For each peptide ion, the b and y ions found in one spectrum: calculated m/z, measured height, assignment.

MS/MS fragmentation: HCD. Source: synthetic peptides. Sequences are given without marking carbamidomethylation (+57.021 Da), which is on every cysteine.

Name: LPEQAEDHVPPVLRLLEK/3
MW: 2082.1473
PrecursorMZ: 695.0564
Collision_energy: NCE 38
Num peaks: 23
147.113 11 y1+
211.144 6 b2+
276.155 2 y2+
340.187 4 b3+
460.709 16 b8++
468.245 3 b4+
484.319 36 y8++
532.845 57 y9++
539.282 3 b5+
658.425 3 y5+
668.325 4 b6+
771.509 7 y6+
772.943 1 y13++
783.352 27 b7+
870.577 11 y7+
920.411 21 b8+
967.630 48 y8+
985.539 2 y17++
1019.479 6 b9+
1064.683 100 y9+
1163.751 3 y10+
1300.810 1 y11+
1615.917 1 y14+

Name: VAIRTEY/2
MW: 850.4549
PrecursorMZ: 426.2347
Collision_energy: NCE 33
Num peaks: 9
171.113 14 b2+
182.081 19 y1+
412.171 1 y3+
440.298 3 b4+
541.346 4 b5+
568.273 14 y4+
670.388 12 b6+
681.357 74 y5+
752.394 100 y6+

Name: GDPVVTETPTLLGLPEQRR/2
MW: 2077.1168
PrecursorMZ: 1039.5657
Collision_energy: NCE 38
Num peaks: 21
175.119 16 y1+
270.108 23 b3+
331.220 2 y2+
369.177 15 b4+
459.279 9 y3+
468.245 9 b5+
569.293 2 b6+
640.378 13 y11++
685.374 6 y5+
690.902 15 y12++
698.336 2 b7+
799.383 2 b8+
805.947 4 y14++
855.480 11 y7+
953.541 100 y17++
968.564 3 y8+
1279.748 14 y11+
1380.796 4 y12+
1509.838 3 y13+
1610.886 6 y14+
1709.954 2 y15+

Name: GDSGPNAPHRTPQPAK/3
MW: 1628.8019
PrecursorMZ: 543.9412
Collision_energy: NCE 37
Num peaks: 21
147.113 34 y1+
173.056 45 b2+
218.150 16 y2+
260.088 8 b3+
315.203 100 y3+
317.109 1 b4+
399.235 3 y7++
467.764 15 y8++
516.291 93 y9++
540.314 14 y5+
551.809 40 y10++
608.831 47 y11++
641.362 7 y6+
657.357 77 y12++
685.868 51 y13++
729.384 35 y14++
797.463 13 y7+
934.522 10 y8+
1031.574 61 y9+
1102.612 8 y10+
1216.655 4 y11+

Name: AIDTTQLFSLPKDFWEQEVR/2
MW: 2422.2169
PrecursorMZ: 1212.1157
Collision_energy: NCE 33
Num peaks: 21
175.119 13 y1+
185.128 4 b2+
274.187 5 y2+
300.155 5 b3+
401.203 12 b4+
502.251 4 b5+
531.289 14 y4+
630.309 17 b6+
660.331 4 y5+
667.330 6 y10++
743.393 13 b7+
846.410 6 y6+
897.465 5 y14++
961.494 4 y15++
993.479 26 y7+
1062.542 12 y17++
1108.506 13 y8+
1333.654 100 y10+
1446.738 14 y11+
1533.770 24 y12+
1680.838 12 y13+

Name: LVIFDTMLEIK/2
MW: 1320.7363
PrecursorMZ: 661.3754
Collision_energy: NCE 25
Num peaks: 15
147.113 6 y1+
213.160 86 b2+
260.197 7 y2+
326.244 22 b3+
389.239 4 y3+
473.312 4 b4+
498.757 3 y8++
502.324 3 y4+
555.299 22 y9++
633.364 6 y5+
734.412 10 y6+
849.439 41 y7+
996.507 84 y8+
1109.591 100 y9+
1208.660 7 y10+